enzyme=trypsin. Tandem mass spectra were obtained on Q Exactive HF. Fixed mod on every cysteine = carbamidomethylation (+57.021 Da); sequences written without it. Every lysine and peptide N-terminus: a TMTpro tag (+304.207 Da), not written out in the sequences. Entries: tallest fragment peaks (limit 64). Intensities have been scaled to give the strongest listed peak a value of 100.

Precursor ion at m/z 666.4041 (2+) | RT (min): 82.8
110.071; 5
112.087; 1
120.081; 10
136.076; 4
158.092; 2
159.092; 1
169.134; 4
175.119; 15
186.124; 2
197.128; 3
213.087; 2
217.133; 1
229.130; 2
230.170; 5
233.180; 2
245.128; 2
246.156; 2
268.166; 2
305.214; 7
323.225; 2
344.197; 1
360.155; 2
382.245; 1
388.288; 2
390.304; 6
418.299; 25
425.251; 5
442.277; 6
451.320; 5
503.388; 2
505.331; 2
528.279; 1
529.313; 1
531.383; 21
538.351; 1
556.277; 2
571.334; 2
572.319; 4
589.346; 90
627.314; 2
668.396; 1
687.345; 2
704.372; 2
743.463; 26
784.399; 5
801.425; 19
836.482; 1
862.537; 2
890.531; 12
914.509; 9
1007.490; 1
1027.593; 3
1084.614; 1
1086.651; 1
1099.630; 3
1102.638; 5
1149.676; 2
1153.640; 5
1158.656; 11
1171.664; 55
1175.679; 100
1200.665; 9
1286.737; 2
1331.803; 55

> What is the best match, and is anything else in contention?
LIPDFPVAR - very strong, 99%

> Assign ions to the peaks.
immonium R-17 (112.087) | immonium F (120.081) | y1-17 (158.092) | internal PV-28 (169.134) | y1 (175.119) | internal PV (197.128) | internal PD (213.087) | internal FP-28 (217.133) | y2-17 (229.130) | internal FP (245.128) | y2 (246.156) | internal PVA (268.166) | cleaved tag (305.214) | internal FPV (344.197) | internal PDF (360.155) | a1 (390.304) | b1 (418.299) | y4-17 (425.251) | y4 (442.277) | a2 (503.388) | b2 (531.383) | internal PDFPV (556.277) | y5-17 (572.319) | y5 (589.346) | internal PDFPVA (627.314) | y6-17 (687.345) | y6 (704.372) | b4 (743.463) | y7-17 (784.399) | y7 (801.425) | a5 (862.537) | b5 (890.531) | y8 (914.509) | b7 (1086.651) | parent (1331.803)

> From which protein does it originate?
ATPase WRNIP1 (Wrnip1, Q8CG07), residues 122 to 130.

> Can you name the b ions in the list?
b1, b2, b4, b5 and b7.